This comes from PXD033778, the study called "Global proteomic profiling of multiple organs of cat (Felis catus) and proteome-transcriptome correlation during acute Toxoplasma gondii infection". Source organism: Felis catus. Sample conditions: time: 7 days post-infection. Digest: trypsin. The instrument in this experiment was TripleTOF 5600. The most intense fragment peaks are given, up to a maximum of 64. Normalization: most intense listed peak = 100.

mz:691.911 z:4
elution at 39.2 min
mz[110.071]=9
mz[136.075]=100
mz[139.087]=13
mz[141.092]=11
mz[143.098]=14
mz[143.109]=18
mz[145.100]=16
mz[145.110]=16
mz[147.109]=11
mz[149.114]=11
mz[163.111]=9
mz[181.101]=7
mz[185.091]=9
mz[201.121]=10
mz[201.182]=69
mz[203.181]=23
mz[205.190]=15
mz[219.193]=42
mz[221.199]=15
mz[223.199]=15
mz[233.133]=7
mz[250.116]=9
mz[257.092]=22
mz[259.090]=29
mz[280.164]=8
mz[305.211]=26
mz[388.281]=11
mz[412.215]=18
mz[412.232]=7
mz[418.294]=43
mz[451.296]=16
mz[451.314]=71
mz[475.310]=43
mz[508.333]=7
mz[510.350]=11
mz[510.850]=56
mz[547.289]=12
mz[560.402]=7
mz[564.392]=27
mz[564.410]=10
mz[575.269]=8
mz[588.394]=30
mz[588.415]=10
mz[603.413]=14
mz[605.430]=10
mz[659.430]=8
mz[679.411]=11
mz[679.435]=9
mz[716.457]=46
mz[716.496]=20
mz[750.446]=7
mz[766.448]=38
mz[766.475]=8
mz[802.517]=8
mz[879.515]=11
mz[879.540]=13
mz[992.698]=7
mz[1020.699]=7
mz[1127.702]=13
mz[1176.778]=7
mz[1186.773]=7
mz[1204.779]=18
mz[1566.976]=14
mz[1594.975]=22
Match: [iTRAQ8plex]-LGIK[iTRAQ8plex]PSINYYQISDIK[iTRAQ8plex] (almost certain)
Modified residues: an iTRAQ 8-plex tag on the N-terminus, an iTRAQ 8-plex tag on K4 and an iTRAQ 8-plex tag on K16
Elemental formula: C107[13C]21H210N29[15N]3O34
Calculated monoisotopic mass: 2763.6303 Da
Backbone bonds with an ion: 14 of 15
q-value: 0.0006
Residues whose order the peaks leave open: P5-S6
Peak labels: Y immonium at 136.08, int. PS at 185.09, int. SI at 201.12, tag ion at 305.21, int. PSIN at 412.22, b1 at 418.29, y1 at 451.31, b2 at 475.31, b4 2+ at 510.85, a3 at 560.40, y2 at 564.41, b3 at 588.39, int. GIK[iTRAQ8plex] at 603.41, b7 2+ at 659.43, y3 at 679.44, b8 2+ at 716.46, y4 at 766.45, b10 2+ at 879.52, y5 at 879.54, a4 at 992.70, b4 at 1020.70, a6 at 1176.78, b6-H2O at 1186.77, b6 at 1204.78, a9 at 1566.98, b9 at 1594.98